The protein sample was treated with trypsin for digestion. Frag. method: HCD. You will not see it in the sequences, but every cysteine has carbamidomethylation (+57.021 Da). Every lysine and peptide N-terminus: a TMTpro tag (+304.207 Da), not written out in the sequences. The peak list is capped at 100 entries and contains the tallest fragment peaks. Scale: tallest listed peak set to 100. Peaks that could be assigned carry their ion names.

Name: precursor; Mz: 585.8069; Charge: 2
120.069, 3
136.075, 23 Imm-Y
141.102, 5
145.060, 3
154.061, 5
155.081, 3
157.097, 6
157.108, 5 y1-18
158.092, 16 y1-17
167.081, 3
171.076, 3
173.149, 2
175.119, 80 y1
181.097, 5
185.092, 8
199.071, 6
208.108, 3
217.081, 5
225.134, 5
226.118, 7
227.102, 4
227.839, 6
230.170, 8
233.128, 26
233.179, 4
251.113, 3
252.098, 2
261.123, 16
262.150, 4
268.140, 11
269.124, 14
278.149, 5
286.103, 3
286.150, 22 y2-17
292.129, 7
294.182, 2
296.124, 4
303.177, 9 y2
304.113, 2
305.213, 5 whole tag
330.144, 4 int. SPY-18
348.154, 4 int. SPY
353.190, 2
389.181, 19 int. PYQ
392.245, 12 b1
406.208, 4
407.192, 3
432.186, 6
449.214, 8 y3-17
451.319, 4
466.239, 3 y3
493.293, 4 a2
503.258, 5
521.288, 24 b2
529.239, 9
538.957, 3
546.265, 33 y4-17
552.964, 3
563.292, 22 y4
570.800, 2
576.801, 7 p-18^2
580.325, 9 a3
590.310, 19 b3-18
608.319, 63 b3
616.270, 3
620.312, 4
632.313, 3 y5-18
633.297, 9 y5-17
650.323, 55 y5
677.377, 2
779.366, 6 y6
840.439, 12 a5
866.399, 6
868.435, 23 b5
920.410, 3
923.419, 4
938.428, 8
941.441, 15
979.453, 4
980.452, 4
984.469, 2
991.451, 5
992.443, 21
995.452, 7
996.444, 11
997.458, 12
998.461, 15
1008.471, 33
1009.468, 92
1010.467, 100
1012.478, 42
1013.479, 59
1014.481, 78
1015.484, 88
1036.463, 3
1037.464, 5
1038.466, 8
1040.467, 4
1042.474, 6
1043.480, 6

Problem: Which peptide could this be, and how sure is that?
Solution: SESPYQR - 99%

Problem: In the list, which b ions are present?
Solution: b1, b2, b3 and b5.

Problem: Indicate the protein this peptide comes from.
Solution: Importin-4 (IPO4, Q8TEX9), residues 363 to 369.